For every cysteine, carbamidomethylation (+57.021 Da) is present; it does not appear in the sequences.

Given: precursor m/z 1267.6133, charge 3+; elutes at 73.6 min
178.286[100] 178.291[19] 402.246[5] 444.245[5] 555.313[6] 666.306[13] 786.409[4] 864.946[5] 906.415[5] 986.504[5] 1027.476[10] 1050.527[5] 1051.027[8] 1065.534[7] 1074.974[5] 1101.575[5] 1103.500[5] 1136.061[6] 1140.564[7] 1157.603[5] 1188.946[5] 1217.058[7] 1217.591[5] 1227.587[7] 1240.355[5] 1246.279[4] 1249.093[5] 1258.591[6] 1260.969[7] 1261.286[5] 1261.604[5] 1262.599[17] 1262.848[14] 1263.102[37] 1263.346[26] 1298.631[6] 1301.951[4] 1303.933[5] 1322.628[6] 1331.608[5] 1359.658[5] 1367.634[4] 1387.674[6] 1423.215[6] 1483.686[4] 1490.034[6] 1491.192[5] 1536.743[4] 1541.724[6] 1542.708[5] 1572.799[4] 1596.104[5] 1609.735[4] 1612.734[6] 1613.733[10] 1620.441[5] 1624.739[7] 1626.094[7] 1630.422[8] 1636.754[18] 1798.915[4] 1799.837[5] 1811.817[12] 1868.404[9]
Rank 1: GRVEEFAAQLGSDIVLQCDVAEDASIDTM(ox)FAELGK - 0.60
Identified fragments:
1027.476  y9
1101.575  b10
1140.564  y10
1227.587  y11
1246.279  parent-64(3+)
1261.604  parent-18(3+)
1298.631  y12
1322.628  b25-17(2+)
1387.674  b26(2+)
1542.708  y14
1572.799  b15
1613.733  y15

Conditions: The sample was sourced from Escherichia coli. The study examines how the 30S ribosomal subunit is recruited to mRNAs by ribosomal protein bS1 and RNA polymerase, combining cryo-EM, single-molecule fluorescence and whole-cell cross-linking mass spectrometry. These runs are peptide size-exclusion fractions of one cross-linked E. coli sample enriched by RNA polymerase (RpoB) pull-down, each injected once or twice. Conditions of this sample: fraction: peptide SEC fraction 5. The enzyme used for digestion was trypsin. Instrument used: Orbitrap Fusion Lumos. Fragmentation used: HCD.